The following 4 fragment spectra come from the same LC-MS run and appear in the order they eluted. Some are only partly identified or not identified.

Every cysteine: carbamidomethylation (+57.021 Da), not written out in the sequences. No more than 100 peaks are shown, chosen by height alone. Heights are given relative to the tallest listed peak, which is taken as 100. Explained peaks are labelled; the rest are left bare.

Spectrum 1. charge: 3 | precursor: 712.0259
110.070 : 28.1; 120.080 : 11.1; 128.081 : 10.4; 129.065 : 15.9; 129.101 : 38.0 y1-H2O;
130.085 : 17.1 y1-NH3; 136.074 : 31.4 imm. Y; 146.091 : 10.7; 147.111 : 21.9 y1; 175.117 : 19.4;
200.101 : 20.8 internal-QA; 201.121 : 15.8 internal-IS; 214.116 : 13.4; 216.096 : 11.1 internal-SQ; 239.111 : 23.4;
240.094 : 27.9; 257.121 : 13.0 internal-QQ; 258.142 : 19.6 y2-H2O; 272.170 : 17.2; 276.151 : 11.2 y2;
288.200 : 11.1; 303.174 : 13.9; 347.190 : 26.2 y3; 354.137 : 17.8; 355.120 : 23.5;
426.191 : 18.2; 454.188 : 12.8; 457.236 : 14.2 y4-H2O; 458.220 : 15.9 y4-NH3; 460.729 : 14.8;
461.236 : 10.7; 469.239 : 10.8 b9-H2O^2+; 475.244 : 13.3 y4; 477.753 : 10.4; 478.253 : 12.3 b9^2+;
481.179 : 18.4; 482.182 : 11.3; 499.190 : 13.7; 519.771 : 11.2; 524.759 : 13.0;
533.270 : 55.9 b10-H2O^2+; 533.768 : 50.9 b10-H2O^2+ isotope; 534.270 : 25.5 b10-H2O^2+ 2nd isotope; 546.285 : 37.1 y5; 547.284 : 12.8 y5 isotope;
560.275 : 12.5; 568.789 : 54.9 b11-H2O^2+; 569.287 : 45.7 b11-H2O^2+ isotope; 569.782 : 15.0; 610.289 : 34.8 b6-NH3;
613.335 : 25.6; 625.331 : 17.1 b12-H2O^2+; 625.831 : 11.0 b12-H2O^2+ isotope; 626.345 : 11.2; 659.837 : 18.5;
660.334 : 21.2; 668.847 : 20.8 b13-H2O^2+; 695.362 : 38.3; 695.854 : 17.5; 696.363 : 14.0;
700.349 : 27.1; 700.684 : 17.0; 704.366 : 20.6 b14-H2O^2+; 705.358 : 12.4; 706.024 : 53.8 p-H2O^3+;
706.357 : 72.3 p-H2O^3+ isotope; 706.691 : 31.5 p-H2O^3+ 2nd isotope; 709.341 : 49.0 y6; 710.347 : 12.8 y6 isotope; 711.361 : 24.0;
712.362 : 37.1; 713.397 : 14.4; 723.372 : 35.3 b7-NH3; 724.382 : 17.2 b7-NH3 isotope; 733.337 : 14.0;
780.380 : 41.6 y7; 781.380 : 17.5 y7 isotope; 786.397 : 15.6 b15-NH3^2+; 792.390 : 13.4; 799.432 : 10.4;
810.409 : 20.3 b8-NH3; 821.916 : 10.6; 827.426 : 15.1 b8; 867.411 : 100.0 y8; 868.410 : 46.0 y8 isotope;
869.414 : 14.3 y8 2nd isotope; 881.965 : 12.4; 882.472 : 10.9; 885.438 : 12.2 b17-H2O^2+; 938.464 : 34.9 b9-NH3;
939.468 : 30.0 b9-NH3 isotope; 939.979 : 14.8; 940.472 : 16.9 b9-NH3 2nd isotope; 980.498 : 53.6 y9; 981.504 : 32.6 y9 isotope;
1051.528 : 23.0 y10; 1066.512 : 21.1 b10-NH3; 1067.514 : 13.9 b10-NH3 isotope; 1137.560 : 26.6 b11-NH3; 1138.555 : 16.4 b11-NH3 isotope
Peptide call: TGQN(deam)PKISQQALSAYAQAEK
Assignment confidence: 60%
Lower-ranked matches: TGQ(deam)NPKISQQALSAYAQAEK, probability 35%
Protein match: Tetratricopeptide repeat protein 5 (TTC5, Q8N0Z6)

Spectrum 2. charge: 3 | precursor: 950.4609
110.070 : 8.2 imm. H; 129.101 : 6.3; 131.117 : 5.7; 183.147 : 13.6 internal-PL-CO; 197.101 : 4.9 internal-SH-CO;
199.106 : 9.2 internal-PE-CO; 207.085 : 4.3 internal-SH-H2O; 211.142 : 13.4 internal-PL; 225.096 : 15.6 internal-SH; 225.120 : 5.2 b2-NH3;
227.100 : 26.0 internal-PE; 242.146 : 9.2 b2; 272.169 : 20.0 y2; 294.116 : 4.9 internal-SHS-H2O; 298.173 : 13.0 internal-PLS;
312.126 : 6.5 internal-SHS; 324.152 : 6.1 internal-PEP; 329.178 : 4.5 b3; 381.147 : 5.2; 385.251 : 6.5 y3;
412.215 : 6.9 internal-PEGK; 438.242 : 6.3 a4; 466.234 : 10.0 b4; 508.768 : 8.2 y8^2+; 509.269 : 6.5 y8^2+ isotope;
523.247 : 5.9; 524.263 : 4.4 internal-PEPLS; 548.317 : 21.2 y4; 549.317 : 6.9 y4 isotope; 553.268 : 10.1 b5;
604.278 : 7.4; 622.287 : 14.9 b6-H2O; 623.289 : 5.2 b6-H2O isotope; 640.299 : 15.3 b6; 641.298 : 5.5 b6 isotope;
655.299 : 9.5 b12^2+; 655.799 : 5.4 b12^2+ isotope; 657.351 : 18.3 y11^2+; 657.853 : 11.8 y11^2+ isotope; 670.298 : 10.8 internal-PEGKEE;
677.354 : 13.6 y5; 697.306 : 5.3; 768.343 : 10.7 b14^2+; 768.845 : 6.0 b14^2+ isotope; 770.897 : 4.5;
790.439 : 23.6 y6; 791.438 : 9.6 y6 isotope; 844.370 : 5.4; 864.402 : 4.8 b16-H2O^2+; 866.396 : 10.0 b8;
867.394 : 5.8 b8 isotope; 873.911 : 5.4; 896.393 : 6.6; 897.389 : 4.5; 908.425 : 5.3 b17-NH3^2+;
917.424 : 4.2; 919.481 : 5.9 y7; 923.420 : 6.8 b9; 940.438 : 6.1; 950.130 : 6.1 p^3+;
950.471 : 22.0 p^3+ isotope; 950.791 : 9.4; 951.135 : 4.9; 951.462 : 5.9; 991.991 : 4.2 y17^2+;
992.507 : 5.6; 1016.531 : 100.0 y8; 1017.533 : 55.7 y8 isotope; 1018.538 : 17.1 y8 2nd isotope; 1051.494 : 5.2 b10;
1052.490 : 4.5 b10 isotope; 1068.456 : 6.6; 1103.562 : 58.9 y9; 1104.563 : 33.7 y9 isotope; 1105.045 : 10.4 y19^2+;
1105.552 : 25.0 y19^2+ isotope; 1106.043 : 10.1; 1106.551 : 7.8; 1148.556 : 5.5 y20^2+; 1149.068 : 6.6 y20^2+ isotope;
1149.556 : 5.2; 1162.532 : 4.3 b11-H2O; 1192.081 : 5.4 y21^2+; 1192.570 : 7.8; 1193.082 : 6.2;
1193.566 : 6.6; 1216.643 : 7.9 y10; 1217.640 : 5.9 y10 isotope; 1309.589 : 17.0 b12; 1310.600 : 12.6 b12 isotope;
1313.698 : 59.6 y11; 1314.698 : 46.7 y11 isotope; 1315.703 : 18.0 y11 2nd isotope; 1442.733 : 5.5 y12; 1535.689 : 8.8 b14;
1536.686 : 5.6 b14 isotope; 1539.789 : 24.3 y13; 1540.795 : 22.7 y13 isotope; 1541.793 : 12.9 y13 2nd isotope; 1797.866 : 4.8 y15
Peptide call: LQSHSSPEGKEEPEPLSPELEYIPR via the M+1 peak
Assignment confidence: 90%
Modifications: none; Share of listed intensity explained: 88%; Protein match: Probable thioesterase PNKD (PNKD, Q8N490); Order not shown by the fragments: L1-Q2, P7-E8, P24-R25

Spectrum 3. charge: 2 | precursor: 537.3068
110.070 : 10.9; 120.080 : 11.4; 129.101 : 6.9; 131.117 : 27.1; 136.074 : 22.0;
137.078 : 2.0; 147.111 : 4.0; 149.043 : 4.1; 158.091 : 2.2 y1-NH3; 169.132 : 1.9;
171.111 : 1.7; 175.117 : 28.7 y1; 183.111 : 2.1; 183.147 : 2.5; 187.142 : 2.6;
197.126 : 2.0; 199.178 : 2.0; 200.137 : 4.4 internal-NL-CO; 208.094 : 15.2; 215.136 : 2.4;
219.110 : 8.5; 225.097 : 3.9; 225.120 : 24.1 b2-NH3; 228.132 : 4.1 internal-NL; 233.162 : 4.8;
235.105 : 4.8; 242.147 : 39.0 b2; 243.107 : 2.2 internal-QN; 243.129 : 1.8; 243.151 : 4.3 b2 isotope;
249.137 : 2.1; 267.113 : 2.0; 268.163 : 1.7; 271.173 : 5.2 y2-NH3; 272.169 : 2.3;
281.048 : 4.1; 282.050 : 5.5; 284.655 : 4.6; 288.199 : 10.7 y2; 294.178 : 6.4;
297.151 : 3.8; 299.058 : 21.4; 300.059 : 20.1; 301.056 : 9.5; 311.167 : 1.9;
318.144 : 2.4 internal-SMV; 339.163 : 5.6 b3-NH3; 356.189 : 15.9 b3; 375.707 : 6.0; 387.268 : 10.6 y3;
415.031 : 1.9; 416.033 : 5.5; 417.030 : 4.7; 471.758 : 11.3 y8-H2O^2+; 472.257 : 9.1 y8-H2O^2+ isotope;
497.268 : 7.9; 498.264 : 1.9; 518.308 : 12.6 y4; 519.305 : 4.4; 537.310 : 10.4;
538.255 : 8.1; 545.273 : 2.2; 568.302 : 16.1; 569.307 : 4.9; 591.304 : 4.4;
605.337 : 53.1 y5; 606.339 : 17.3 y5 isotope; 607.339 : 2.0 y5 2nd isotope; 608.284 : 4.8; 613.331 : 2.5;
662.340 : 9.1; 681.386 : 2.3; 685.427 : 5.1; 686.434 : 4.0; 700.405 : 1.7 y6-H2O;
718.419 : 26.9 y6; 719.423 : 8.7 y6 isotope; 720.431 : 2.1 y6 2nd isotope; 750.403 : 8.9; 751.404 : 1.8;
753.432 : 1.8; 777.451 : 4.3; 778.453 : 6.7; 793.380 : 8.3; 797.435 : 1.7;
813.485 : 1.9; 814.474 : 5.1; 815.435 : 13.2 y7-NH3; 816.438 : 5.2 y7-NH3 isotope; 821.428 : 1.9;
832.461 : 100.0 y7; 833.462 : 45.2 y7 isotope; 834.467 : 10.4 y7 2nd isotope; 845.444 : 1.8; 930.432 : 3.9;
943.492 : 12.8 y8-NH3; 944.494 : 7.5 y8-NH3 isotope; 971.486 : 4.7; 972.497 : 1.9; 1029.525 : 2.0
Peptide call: LQNLSMVLR
Assignment confidence: 99%
Modifications: none; Share of listed intensity explained: 56%; Protein match: Tetratricopeptide repeat protein 5 (TTC5, Q8N0Z6); Order not shown by the fragments: L1-Q2

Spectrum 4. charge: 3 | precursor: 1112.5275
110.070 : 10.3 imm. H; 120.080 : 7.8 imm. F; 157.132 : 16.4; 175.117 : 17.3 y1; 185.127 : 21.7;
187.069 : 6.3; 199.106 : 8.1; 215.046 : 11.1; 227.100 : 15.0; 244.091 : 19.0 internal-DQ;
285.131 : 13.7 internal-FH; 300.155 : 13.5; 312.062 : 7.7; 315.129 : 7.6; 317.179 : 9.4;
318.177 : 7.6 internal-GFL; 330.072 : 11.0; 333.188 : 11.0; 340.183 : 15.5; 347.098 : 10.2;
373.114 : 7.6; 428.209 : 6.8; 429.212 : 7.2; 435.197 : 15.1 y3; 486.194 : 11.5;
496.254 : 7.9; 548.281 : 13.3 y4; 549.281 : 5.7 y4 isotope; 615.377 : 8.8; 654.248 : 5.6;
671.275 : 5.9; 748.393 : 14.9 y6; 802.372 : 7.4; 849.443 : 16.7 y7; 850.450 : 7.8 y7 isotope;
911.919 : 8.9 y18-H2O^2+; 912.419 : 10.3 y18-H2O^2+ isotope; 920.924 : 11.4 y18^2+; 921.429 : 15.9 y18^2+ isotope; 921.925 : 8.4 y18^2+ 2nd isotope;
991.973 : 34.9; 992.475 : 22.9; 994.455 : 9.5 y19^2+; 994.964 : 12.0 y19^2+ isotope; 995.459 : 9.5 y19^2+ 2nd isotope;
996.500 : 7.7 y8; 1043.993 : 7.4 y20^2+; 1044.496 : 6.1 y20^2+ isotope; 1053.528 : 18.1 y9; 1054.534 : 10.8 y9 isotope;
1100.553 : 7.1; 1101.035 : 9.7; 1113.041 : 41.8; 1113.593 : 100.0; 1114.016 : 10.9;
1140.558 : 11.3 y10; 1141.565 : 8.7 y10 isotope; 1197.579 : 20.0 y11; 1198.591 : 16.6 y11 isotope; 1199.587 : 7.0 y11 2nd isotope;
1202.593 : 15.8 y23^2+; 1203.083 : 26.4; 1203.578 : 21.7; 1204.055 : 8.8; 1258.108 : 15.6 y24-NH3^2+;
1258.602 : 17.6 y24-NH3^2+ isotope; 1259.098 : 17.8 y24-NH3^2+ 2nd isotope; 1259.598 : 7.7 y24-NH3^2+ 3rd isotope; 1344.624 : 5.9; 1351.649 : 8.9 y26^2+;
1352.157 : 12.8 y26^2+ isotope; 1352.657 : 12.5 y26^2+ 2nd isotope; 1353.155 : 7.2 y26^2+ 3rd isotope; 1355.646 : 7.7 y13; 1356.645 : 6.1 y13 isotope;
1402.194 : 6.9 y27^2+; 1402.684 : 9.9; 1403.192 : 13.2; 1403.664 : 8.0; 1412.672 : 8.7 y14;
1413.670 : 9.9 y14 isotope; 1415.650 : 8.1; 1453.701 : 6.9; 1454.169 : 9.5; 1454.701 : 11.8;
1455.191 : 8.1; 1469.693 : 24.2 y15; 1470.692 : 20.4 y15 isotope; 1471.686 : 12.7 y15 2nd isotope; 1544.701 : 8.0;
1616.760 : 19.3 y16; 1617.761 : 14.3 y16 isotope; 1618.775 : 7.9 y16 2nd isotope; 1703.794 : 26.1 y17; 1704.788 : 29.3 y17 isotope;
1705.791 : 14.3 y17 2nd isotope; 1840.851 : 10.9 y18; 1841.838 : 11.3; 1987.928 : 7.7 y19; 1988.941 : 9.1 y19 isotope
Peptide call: (ac)-SDQCTGLQGFLVFHSFGGGTGSGFTSLLMER
Assignment confidence: 99%
Modifications: acetylation on the N-terminus; Share of listed intensity explained: 53%; Protein match: Tubulin alpha-4A chain (TUBA4A, P68366); Order not shown by the fragments: S1-C4, G6-Q8, G9-L11, G19-T20, S26-L27, M29-E30

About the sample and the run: Sampled organism(s): Homo sapiens. Fragmentation by HCD.